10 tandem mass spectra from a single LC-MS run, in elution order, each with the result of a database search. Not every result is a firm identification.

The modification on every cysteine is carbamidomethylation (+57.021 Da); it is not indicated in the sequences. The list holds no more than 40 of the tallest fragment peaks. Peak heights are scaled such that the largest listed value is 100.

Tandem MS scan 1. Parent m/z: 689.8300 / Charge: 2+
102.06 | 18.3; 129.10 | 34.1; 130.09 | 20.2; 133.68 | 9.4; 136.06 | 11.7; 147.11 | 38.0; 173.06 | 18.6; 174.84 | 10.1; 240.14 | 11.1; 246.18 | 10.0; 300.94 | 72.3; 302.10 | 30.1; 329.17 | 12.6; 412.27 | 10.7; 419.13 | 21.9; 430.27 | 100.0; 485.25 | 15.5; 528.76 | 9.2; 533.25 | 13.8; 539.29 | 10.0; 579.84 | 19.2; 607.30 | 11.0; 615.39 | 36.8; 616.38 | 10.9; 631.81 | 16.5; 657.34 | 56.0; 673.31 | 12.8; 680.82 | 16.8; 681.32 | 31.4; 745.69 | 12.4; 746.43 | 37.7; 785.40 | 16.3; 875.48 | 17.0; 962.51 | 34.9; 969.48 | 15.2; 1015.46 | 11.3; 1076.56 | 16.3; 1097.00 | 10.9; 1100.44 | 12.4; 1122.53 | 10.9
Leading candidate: DGENSEMGKPSVK isolated at M+1 [0.99]
Mods: none; Bond coverage: 10 of 12; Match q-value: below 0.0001; Protein's organism: Brochothrix thermosphacta; Neutral mass: 1377.645 Da (M+1 peak)
Matched peaks:
147.11 → y1
246.18 → y2
430.27 → y4
615.39 → y6
746.43 → y7
875.48 → y8
962.51 → y9
1076.56 → y10
631.81 → y12(2+)
173.06 → b2
302.10 → b3
129.10 → y1-H2O
130.09 → y1-NH3
412.27 → y4-H2O
680.82 → parent-NH3(2+)
102.06 → imm(E)
681.32 → parent-NH3(2+)+i

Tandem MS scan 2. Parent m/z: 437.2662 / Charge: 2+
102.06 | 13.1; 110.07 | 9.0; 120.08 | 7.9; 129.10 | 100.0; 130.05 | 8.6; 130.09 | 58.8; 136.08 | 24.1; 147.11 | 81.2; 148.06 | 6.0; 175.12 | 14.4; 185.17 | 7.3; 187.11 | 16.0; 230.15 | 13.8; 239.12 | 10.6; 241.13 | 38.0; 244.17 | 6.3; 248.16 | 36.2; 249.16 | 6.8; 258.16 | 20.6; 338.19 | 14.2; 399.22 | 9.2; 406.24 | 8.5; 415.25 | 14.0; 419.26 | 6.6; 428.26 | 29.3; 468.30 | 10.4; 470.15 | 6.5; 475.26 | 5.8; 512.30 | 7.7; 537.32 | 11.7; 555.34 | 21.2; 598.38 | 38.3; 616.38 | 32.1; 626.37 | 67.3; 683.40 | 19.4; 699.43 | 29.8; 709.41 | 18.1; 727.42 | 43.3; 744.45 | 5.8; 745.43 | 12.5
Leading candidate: TRPLSATK [0.99]
Mods: none; Bond coverage: 5 of 7; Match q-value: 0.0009; Neutral mass: 872.518 Da
Matched peaks:
147.11 → y1
248.16 → y2
406.24 → y4
616.38 → y6
258.16 → b2
468.30 → b4
555.34 → b5
626.37 → b6
727.42 → b7
129.10 → y1-H2O
130.09 → y1-NH3
230.15 → y2-H2O
241.13 → b2-NH3
338.19 → b3-NH3
537.32 → b5-H2O
709.41 → b7-H2O
598.38 → a6
699.43 → a7
428.26 → parent-H2O(2+)

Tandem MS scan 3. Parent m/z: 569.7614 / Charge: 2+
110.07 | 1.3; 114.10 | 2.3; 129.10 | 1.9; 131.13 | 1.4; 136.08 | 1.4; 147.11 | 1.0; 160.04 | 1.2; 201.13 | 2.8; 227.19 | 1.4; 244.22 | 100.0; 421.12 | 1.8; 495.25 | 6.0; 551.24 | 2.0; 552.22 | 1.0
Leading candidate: VYMNCWHK isolated at M+1 [0.35]; alternatively anything else [0.65]
Neutral mass: 1137.508 Da (M+1 peak)
Matched peaks:
147.11 → y1
110.07 → imm(H)
136.08 → imm(Y)

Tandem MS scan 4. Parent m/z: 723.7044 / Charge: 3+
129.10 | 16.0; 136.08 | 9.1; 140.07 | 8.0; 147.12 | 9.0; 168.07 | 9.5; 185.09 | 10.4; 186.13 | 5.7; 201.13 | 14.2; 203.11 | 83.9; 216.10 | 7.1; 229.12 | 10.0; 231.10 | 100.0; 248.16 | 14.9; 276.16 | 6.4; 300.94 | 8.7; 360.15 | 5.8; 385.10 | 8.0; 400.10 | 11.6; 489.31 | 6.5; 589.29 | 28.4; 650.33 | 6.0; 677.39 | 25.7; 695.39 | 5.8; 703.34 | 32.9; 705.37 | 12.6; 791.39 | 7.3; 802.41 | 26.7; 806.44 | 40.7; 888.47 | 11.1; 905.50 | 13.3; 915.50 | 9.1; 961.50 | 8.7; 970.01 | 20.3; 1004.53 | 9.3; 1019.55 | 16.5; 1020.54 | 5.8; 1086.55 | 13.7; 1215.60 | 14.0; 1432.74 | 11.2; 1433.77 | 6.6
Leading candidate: unassigned
Neutral mass: 2168.091 Da

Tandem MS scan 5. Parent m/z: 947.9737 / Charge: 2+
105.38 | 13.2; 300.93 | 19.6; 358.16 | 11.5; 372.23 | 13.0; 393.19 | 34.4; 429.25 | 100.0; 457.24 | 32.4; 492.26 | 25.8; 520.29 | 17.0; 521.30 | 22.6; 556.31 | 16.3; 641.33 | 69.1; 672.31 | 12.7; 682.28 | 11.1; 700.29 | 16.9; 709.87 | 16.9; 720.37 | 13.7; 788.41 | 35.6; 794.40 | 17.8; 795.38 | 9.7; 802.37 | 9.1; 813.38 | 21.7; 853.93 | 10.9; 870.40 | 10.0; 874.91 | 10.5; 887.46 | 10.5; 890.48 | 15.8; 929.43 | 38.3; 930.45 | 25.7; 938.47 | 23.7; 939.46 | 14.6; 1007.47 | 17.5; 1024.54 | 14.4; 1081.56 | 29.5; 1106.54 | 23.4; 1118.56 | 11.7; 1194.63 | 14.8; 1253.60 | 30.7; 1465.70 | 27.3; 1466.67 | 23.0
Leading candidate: STTADSHLGHVFPDGPQK isolated at M+1 [0.99]
Mods: none; Bond coverage: 9 of 17; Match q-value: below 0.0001; Protein's organism: Brochothrix thermosphacta; Neutral mass: 1893.933 Da (M+1 peak)
Matched peaks:
372.23 → y3
429.25 → y4
641.33 → y6
788.41 → y7
887.46 → y8
1024.54 → y9
1081.56 → y10
1194.63 → y11
709.87 → y13(2+)
700.29 → b7
813.38 → b8
870.40 → b9
1007.47 → b10
1106.54 → b11
1253.60 → b12
1465.70 → b14
794.40 → y15-NH3(2+)
682.28 → b7-H2O
795.38 → b8-H2O
672.31 → a7
938.47 → parent-H2O(2+)

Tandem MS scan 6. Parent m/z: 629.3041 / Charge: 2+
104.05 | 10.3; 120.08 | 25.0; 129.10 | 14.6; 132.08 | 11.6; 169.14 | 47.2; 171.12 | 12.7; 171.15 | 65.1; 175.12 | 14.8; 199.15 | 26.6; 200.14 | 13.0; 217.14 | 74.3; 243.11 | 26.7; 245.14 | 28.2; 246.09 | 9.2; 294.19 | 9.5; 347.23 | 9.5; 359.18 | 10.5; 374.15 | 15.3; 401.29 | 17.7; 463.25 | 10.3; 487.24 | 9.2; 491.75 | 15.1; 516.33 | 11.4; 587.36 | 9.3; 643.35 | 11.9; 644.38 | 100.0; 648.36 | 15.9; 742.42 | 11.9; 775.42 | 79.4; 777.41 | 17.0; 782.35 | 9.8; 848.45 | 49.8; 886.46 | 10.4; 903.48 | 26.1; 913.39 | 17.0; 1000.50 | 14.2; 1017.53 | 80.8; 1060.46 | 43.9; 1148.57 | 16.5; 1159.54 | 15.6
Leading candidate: unidentified
Neutral mass: 1256.594 Da

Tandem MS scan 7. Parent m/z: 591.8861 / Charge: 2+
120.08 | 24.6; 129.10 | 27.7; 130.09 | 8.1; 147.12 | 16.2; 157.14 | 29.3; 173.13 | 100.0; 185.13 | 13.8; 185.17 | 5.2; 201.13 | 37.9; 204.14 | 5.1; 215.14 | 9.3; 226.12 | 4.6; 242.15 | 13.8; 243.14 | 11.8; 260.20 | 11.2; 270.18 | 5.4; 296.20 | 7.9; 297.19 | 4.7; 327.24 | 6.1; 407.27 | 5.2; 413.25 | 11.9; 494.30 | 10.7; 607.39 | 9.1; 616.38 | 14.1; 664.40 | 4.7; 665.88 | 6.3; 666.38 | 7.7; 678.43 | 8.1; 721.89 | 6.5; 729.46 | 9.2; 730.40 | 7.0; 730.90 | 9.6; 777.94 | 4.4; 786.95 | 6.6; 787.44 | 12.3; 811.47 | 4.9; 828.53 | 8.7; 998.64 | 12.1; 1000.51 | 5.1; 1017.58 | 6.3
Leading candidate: AIGLVLP[+15.9949]SLVGK [0.70]; alternatively anything else [0.30]
Neutral mass: 1181.758 Da
Matched peaks:
147.12 → y1
204.14 → y2
616.38 → y6
729.46 → y7
828.53 → y8
998.64 → y10
185.13 → b2
242.15 → b3
129.10 → y1-H2O
130.09 → y1-NH3
157.14 → a2
270.18 → internal GLV
413.25 → internal VLP[+15.9949]S

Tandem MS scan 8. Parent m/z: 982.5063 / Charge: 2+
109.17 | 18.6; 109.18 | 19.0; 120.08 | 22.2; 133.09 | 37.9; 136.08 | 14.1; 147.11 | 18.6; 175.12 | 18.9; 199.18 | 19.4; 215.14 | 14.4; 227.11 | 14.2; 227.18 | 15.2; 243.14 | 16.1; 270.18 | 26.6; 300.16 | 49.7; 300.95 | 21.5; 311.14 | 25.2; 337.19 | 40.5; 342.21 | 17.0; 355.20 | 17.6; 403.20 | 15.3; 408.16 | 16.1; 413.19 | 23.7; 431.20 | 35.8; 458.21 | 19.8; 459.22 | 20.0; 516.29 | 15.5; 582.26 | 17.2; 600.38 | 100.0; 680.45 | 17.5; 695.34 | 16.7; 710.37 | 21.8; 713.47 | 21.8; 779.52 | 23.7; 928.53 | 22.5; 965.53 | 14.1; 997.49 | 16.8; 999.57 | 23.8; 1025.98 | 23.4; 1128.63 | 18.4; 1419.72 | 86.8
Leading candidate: ELGMLPEYEANDLDIIK isolated at M+1 [0.85]; alternatively anything else [0.15]
Mods: none; Bond coverage: 5 of 16; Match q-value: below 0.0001; Neutral mass: 1962.998 Da (M+1 peak)
Matched peaks:
147.11 → y1
1419.72 → y12
710.37 → y12(2+)
243.14 → b2
300.16 → b3
431.20 → b4
413.19 → b4-H2O
215.14 → a2
403.20 → a4
342.21 → internal LDI
136.08 → imm(Y)

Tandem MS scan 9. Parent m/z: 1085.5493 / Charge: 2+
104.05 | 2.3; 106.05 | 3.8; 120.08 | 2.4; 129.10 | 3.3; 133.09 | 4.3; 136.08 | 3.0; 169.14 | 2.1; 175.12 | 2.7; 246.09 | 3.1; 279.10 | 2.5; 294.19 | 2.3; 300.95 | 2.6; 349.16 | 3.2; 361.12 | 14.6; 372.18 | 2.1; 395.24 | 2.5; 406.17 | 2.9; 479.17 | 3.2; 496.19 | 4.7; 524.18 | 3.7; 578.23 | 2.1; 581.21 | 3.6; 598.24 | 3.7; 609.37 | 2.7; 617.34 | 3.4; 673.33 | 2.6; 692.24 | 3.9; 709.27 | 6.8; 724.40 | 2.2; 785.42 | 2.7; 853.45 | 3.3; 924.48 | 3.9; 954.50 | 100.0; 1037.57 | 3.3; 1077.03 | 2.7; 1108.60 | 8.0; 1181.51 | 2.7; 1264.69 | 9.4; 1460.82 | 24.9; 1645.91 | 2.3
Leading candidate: MNDYGQPVGVALAEDTLTFK isolated at M+1 [0.99]
Mods: none; Bond coverage: 14 of 19; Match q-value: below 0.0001; Neutral mass: 2169.084 Da (M+1 peak)
Matched peaks:
294.19 → y2
395.24 → y3
609.37 → y5
724.40 → y6
853.45 → y7
924.48 → y8
1037.57 → y9
1108.60 → y10
1264.69 → y12
1460.82 → y14
1645.91 → y16
246.09 → b2
361.12 → b3
524.18 → b4
581.21 → b5
709.27 → b6
129.10 → y1-H2O
692.24 → b6-NH3
496.19 → a4
349.16 → internal YGQ
104.05 → imm(M)
120.08 → imm(F)
136.08 → imm(Y)

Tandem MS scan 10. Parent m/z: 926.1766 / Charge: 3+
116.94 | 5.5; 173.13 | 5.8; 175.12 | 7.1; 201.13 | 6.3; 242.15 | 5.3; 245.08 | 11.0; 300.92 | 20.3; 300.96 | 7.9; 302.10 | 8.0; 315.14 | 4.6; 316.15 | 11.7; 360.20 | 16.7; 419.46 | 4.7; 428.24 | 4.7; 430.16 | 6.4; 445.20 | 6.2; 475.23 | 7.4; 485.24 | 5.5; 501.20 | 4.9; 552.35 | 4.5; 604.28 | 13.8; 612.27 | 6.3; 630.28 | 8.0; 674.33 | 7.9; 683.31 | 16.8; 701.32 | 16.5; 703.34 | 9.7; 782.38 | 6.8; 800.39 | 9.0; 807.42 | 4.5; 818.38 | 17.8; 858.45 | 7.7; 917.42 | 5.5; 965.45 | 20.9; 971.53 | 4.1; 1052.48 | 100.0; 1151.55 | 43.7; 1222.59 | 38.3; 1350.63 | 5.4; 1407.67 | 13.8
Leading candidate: IQWIAPVILEPGEDELLALNEGAQR isolated at M+2 [0.70]; alternatively anything else [0.30]
Neutral mass: 2775.508 Da (M+2 peak)
Matched peaks:
175.12 → y1
674.33 → y6
858.45 → y8
971.53 → y9
242.15 → b2
428.24 → b3

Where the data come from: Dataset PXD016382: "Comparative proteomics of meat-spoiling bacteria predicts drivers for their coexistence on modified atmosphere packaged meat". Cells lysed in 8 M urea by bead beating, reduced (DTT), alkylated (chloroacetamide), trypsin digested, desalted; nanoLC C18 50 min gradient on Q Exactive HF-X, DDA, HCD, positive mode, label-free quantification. Sample conditions: material: bacterial cells; medium: meat simulation medium; time: exponential growth phase. Proteolytic enzyme: trypsin. MS instrument: Q Exactive HF-X | fragmentation: HCD.